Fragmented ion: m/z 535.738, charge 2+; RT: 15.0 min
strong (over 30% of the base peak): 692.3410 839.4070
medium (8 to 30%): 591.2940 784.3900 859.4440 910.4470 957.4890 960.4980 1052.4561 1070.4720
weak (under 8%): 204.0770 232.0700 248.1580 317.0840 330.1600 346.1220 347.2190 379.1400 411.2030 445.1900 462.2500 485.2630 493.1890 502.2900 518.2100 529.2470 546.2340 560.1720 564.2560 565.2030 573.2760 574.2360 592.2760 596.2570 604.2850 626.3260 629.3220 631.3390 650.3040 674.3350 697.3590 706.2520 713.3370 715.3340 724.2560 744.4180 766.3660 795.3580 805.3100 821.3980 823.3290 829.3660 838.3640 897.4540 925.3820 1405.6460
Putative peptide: C[Carbamidomethyl]AFTEDVTK, almost certain
Modified residues: carbamidomethylation on C1 | Formula: C45H71N11O17S | Monoisotopic mass: 1069.4750 Da | Bond coverage: 7 of 8 | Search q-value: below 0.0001 | From protein: Transketolase (PDIGIT_LOCUS14142, A0A9W4XQW2) | Location: 198-206 | Measured neutral mass: 1069.461 Da
Fragment assignments:
| m/z | ion |
|---|---|
| 248.1580 | y2 |
| 462.2500 | y4 |
| 591.2940 | y5 |
| 692.3410 | y6 |
| 839.4070 | y7 |
| 910.4470 | y8 |
| 232.0700 | b2 |
| 379.1400 | b3 |
| 724.2560 | b6 |
| 823.3290 | b7 |
| 674.3350 | y6-H2O |
| 821.3980 | y7-H2O |
| 411.2030 | y7-H2O 2+ |
| 706.2520 | b6-H2O |
| 805.3100 | b7-H2O |
| 204.0770 | a2 |
| 1070.4720 | p |
| 346.1220 | internal-TED |
| 445.1900 | internal-TEDV |
| 493.1890 | internal-FTED |

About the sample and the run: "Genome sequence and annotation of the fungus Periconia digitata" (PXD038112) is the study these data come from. The biological material was derived from Periconia digitata. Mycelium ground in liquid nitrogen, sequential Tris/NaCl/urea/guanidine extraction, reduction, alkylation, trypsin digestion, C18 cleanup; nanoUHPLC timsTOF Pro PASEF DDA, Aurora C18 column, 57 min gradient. Experimental condition: strain: Y3 (CNCM I-4278); material: mycelium. Digested with trypsin. Recorded on timsTOF Pro.